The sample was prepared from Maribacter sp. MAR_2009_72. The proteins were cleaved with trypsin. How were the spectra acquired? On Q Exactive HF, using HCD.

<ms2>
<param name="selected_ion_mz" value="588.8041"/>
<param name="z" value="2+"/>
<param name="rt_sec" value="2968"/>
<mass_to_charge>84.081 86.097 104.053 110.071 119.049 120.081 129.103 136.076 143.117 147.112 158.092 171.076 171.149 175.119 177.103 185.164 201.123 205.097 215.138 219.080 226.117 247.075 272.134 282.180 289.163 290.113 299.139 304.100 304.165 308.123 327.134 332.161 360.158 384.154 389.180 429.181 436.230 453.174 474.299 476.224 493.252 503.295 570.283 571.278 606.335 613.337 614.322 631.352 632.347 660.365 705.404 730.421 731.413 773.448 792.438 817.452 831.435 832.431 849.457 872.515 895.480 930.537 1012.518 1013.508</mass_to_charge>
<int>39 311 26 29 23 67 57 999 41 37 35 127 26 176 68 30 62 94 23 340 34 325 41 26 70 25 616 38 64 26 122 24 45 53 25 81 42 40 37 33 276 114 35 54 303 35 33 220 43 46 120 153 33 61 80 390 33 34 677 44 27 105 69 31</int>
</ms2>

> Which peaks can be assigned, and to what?
817.45	y7
219.08	a2
247.08	b2
86.10	imm L/I
631.35	y5
175.12	y1
730.42	y6
503.30	y4
930.54	y8
429.18	b4-18
289.16	y2
360.16	b3
272.13	y2-17
613.34	y5-18
158.09	y1-17
614.32	y5-17
104.05	imm M
332.16	a3

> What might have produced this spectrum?
DMLSVQTLNR (almost certain)

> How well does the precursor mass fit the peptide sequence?
Calculated m/z: 588.8057; error: -2.7 ppm.